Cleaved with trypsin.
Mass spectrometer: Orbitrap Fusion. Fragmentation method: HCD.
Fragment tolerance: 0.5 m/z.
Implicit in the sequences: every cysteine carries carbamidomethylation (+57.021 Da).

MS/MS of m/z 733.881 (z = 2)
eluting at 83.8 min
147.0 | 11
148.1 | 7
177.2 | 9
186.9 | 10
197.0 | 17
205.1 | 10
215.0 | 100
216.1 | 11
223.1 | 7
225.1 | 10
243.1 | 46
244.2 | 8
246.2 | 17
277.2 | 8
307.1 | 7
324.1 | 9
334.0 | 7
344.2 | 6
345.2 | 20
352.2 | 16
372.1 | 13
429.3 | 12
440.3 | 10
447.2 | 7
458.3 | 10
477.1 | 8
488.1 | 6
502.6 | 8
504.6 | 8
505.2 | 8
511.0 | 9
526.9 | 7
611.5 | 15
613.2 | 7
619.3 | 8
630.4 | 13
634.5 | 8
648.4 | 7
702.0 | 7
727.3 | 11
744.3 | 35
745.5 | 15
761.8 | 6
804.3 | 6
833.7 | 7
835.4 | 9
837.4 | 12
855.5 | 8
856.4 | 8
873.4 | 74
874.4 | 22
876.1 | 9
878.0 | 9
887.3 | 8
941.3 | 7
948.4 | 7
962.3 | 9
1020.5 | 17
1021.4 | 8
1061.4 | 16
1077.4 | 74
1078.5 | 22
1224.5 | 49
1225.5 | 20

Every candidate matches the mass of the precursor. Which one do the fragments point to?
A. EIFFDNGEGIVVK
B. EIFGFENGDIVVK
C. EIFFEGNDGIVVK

EIFGFENGDIVVK, listed as B. Matched b and y ions: 8 for A, 15 for B and 11 for C.

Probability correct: 0.99
Matched peaks: [(147.0, "y1"), (246.2, "y2"), (345.2, "y3"), (458.3, "y4"), (630.4, "y6"), (744.3, "y7"), (873.4, "y8"), (1020.5, "y9"), (511.0, "y9++"), (1077.4, "y10"), (1224.5, "y11"), (243.1, "b2"), (447.2, "b4"), (837.4, "b7"), (440.3, "y4-H2O"), (727.3, "y7-NH3"), (855.5, "y8-H2O"), (225.1, "b2-H2O"), (372.1, "b3-H2O"), (429.3, "b4-H2O"), (215.0, "a2"), (874.4, "y8 iso1"), (1021.4, "y9 iso1"), (1078.5, "y10 iso1"), (1225.5, "y11 iso1")]